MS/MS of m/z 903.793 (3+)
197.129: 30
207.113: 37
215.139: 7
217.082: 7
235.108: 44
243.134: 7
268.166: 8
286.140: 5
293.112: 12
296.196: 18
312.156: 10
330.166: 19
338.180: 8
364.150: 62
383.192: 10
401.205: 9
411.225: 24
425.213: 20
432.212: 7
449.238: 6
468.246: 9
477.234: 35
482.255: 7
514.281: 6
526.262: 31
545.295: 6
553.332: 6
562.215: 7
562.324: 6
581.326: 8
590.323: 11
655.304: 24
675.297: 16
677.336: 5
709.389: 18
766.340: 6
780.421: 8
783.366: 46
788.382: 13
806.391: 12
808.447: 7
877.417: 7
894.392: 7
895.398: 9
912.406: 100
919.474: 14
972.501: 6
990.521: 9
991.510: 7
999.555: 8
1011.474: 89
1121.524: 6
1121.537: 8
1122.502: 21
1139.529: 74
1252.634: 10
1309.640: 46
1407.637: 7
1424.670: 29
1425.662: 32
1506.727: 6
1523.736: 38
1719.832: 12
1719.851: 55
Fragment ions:
m/z 338.180: y2
m/z 425.213: y3
m/z 526.262: y4
m/z 655.304: y5
m/z 783.366: y6
m/z 912.406: y7
m/z 1011.474: y8
m/z 1139.529: y9
m/z 1252.634: y10
m/z 1309.640: y11
m/z 1424.670: y12
m/z 1523.736: y13
m/z 1719.851: y15
m/z 235.108: b2
m/z 364.150: b3
m/z 477.234: b4
m/z 590.323: b5
m/z 806.391: b7
m/z 919.474: b8
m/z 990.521: b9
m/z 766.340: y6-NH3
m/z 894.392: y7-H2O
m/z 1121.524: y9-H2O
m/z 1122.502: y9-NH3
m/z 1407.637: y12-NH3
m/z 1506.727: y13-NH3
m/z 788.382: b7-H2O
m/z 972.501: b9-H2O
m/z 207.113: a2
m/z 449.238: a4
m/z 562.324: a5
m/z 197.129: int(PV)
m/z 215.139: int(EI-CO)
m/z 217.082: int(SE)
m/z 243.134: int(EI)
m/z 268.166: int(APV)
m/z 286.140: int(DGL)
m/z 293.112: int(YE)
m/z 296.196: int(PVV)
m/z 312.156: int(LSE-H2O)
m/z 330.166: int(LSE)
m/z 401.205: int(SELA)
m/z 411.225: int(ELAP)
m/z 468.246: int(PVVDG)
m/z 581.326: int(PVVDGL)
m/z 1425.662: y12 13C
Proposed sequence: AYEILSELAPVVDGLQVEQETSYR (confident)
Chemical formula: C120H189N29O42
Calculated mass: 2708.3545 Da
Cleavages seen: 19 of 23
Observed mass: 2708.357 Da
Order not fixed by the main ion series: A1-Y2, S6-E7, P10-V11, Y23-R24

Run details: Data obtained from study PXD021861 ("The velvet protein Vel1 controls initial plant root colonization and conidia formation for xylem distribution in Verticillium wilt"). The sample was prepared from Verticillium dahliae JR2. Sample details: strain: JR2; material: mycelium; medium: potato dextrose medium; time: 72 h growth; extract: GFP-Trap affinity pull-down. The peptides result from digestion with trypsin. Analysis was carried out on Q Exactive HF. The software merged each recognised isotope cluster into one peak at charge 1.